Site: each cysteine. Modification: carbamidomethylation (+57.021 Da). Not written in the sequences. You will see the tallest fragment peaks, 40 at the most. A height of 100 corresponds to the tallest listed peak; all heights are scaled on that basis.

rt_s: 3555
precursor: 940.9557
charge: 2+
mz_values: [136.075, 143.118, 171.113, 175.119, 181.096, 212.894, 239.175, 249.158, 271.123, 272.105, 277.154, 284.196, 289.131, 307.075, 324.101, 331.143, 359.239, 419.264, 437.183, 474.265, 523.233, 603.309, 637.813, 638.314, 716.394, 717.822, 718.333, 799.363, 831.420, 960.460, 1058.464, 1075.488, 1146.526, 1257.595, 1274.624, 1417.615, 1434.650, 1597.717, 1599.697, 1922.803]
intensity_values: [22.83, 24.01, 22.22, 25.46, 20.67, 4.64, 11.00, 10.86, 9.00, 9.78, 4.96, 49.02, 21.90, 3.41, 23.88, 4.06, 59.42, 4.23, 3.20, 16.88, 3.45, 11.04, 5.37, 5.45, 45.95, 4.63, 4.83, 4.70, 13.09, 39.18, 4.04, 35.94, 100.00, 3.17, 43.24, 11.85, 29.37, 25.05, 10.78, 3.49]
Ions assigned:
y1 +R: 175.119
y3 +AL: 359.239
y4 +D: 474.265
y5 +E: 603.309
y6 +L: 716.394
y7 +D: 831.420
y8 +E: 960.460
b2 +GI: 171.113
a2: 143.118
internal-YCKA: 523.233
immonium Y: 136.075
Likeliest peptide: GIVYCKAEEDLEDALR
Match confidence: very strong
Next best: none found
Explained intensity: 38%; Bonds covered: 8 of 15; Residues the ladder does not order: G1-I2, V3-E8, A14-L15

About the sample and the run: The material is from Hyphomicrobium sp. MC8b. Digested with trypsin. The data come from Q Exactive HF.